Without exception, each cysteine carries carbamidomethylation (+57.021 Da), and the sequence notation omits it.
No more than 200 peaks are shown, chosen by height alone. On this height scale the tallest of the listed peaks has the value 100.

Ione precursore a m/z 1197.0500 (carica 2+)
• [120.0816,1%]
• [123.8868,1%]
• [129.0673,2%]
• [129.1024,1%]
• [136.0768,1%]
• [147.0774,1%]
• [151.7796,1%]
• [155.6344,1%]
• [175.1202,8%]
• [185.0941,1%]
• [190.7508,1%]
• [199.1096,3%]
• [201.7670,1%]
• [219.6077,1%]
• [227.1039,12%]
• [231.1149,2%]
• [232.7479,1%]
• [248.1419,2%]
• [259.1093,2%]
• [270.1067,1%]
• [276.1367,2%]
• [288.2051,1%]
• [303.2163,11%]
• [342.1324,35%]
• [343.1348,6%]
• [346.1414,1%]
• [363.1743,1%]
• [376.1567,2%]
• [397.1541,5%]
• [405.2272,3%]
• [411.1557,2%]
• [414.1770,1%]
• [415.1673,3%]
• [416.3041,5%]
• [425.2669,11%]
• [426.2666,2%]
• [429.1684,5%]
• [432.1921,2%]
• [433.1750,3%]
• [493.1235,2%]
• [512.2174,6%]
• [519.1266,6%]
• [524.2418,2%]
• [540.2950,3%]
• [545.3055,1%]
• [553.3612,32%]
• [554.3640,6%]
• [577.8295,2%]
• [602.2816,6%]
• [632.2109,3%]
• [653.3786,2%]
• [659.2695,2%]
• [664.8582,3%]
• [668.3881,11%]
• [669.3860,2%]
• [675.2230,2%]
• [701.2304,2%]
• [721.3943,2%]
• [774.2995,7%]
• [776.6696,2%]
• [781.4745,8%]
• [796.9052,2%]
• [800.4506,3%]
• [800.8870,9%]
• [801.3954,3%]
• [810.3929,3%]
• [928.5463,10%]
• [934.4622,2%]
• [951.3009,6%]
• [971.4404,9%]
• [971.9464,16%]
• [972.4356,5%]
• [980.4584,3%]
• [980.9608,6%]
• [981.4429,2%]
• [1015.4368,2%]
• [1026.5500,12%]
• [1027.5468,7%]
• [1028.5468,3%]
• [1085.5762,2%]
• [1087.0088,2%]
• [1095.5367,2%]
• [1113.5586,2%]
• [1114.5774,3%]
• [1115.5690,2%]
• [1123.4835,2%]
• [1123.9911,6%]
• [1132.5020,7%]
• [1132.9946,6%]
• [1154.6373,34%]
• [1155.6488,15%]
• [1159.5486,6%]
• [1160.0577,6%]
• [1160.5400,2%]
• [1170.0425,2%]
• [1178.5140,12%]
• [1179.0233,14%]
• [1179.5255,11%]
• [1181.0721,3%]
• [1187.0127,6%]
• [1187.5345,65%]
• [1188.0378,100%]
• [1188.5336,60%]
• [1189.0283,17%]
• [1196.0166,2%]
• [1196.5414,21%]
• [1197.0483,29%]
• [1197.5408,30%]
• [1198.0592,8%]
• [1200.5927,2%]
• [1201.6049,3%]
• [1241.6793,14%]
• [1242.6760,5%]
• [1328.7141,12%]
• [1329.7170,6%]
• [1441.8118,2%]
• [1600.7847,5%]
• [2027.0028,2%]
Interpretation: QFSSPEDCLSSPEFLDHIRK with an M+1 precursor
Certainty: 90%
Calculated monoisotopic mass: 2391.1165 Da
Protein match: Neuroglobin (NGB, Q9NPG2)
Location: 48-67
Organism: Homo sapiens
Neutral mass: 2392.085 Da (M+1 peak)
Order not shown by the fragments: Q1-F2, S4-C8, P12-E13, R19-K20
Fragment matches: 120.0816: immonium F; 129.1024: y1-H2O; 248.1419: a2; 259.1093: b2-NH3; 276.1367: b2; 303.2163: y2; 342.1324: int. PED; 343.1348: int. PED M+1; 346.1414: b3-NH3; 363.1743: b3; 416.3041: y3; 429.1684: int. SPED; 432.1921: b4-H2O; 433.1750: b4-NH3; 553.3612: y4; 554.3640: y4 M+1; 659.2695: b6-NH3; 664.8582: y11++; 668.3881: y5; 669.3860: y5 M+1; 721.3943: y12++; 774.2995: b7-NH3; 781.4745: y6; 928.5463: y7; 1154.6373: y9; 1155.6488: y9 M+1; 1241.6793: y10; 1242.6760: y10 M+1; 1328.7141: y11; 1329.7170: y11 M+1; 1441.8118: y12

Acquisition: Organism(s): Homo sapiens. The proteins underwent trypsin digestion. Peptides were fragmented with HCD.